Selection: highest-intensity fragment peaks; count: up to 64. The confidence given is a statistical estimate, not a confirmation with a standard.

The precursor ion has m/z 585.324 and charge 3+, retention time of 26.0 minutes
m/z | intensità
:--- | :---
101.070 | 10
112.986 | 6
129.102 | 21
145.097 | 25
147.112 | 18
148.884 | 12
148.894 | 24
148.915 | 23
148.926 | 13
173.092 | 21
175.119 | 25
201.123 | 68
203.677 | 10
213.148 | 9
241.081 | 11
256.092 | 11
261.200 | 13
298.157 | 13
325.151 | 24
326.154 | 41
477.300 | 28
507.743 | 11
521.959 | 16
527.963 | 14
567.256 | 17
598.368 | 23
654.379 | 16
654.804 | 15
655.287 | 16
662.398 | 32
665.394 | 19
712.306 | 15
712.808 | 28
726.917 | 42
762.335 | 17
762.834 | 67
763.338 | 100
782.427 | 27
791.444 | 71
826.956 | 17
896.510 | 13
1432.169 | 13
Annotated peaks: 791.444 y13 2+, 726.917 y12 2+, 662.398 y11 2+, 477.300 y8 2+, 782.427 y13-H2O 2+, 145.097 a2, 175.119 y1, 598.368 y10 2+, 173.092 b2, 826.956 y14 2+, 527.963 y13 3+, 101.070 imm. Q
Suggested sequence: TAEEQNKPLRVDVVR [almost certain, 99%]
Modified residues: none | Calculated mass: 1752.9482 Da | Bond coverage: 7 of 14 | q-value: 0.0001 | Organism: Toxoplasma gondii | Observed mass: 1752.950 Da | Residues the ladder does not order: N6-K7, P8-V14

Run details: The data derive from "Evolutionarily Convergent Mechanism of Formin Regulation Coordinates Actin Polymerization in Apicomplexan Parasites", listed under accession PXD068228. Biological source: Toxoplasma gondii ME49. Recorded for this sample: strain: ME49; extract: in-gel tryptic digest. Digestion was done with trypsin. Measured on Orbitrap Eclipse.